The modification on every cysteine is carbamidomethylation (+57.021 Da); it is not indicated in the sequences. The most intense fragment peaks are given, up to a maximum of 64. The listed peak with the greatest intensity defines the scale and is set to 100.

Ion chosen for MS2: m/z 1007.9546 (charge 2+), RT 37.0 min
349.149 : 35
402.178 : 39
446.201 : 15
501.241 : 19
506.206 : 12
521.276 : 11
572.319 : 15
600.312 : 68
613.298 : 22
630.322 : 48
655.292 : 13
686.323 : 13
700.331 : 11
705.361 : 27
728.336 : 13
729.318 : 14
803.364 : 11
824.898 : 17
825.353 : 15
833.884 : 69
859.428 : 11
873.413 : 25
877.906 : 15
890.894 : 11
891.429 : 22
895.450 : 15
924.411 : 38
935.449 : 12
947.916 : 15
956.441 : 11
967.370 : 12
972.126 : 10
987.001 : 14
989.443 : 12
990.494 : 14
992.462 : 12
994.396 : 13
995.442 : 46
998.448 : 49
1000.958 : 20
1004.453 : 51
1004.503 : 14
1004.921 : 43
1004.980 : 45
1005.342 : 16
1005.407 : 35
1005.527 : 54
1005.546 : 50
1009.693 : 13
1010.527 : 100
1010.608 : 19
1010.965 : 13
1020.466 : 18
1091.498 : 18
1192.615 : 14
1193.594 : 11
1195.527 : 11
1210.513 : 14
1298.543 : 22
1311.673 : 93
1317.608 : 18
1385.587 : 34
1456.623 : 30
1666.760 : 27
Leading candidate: YANPLASSSEAGSSGN[+0.9840]GMVSK
Confidence: high, 90%
PTMs: deamidation on N16
Formula: C82H131N23O34S
Monoisotopic mass: 2013.8949 Da
Precursor mass error: -0.2 ppm
Matched intensity: 31%
Backbone bonds with an ion: 10 of 20
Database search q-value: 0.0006
Measured neutral mass: 2013.895 Da
What each peak is: 521.276: y5, 924.411: y10, 995.442: y11 +A, 1298.543: y14 +SSE, 1385.587: y15 +S, 1456.623: y16 +A, 1666.760: y18 +PL, 833.884: y18++, 890.894: y19++ +N, 349.149: b3 +YAN, 446.201: b4 +P, 630.322: b6 +LA, 891.429: b9 +SSS, 1020.466: b10 +E, 1091.498: b11 +A, 613.298: b6-NH3, 700.331: b7-NH3, 873.413: b9-H2O

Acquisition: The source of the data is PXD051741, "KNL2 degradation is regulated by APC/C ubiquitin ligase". Taxonomy: Arabidopsis thaliana. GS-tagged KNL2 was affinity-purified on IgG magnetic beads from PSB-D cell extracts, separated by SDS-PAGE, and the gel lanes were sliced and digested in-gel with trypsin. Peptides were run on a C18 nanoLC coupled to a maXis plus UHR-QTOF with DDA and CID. Sample details: extract: IgG bead affinity purification, in-gel tryptic digest. Digestion was done with trypsin. The mass spectrometer was maXis.